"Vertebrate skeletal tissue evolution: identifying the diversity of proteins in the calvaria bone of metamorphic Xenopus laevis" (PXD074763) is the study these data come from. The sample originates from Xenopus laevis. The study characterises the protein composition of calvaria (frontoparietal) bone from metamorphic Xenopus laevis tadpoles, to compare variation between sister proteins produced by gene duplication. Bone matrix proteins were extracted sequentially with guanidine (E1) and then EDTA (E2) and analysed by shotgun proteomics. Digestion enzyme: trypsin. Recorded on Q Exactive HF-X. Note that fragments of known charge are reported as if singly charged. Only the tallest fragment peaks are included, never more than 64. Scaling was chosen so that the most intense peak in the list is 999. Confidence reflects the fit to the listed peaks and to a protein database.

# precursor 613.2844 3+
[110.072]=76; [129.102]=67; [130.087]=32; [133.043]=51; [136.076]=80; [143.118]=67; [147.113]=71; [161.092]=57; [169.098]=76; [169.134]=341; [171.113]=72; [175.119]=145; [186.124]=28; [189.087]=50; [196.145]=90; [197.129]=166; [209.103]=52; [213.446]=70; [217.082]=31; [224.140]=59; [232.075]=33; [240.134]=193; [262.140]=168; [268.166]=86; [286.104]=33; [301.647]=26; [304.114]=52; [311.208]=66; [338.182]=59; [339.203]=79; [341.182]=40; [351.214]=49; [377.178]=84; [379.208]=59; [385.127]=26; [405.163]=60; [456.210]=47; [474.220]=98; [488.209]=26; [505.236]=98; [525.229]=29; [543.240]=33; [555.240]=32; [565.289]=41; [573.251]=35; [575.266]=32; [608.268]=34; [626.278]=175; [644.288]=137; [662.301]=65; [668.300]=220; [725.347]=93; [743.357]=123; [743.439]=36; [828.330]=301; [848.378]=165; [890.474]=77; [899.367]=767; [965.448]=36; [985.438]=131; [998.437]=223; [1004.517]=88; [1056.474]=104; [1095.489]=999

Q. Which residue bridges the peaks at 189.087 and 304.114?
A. Gap 115.027: aspartate (D), residue mass 115.027.

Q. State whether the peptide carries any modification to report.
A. Yes, the following: carbamidomethylation on C12.

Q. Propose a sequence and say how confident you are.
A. TSDTPAAVPVAC[+57.0215]YQSDR
Assignment confidence: 99%

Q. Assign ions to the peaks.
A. [(133.04, "Imm-C(cam)"), (136.08, "Imm-Y"), (143.12, "internal AV-CO"), (161.09, "a2"), (169.10, "internal PA"), (169.13, "internal VP-CO"), (171.11, "internal AV"), (175.12, "y1"), (189.09, "b2"), (197.13, "internal VP"), (217.08, "internal DT"), (232.08, "internal AC[+57.0215]"), (240.13, "internal PAA"), (268.17, "internal AVP"), (286.10, "b3-H2O"), (304.11, "b3"), (339.20, "internal PAAV"), (341.18, "internal TPAA"), (377.18, "y3"), (405.16, "b4"), (488.21, "y4-NH3"), (505.24, "y4"), (555.24, "b6-H2O"), (573.25, "b6"), (626.28, "b7-H2O"), (644.29, "b7"), (668.30, "y5"), (725.35, "b8-H2O"), (743.36, "b8"), (828.33, "y6"), (899.37, "y7"), (998.44, "y8"), (1095.49, "y9")]

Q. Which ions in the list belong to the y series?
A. y1, y3, y4, y5, y6, y7, y8 and y9.

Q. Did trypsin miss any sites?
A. No missed cleavages.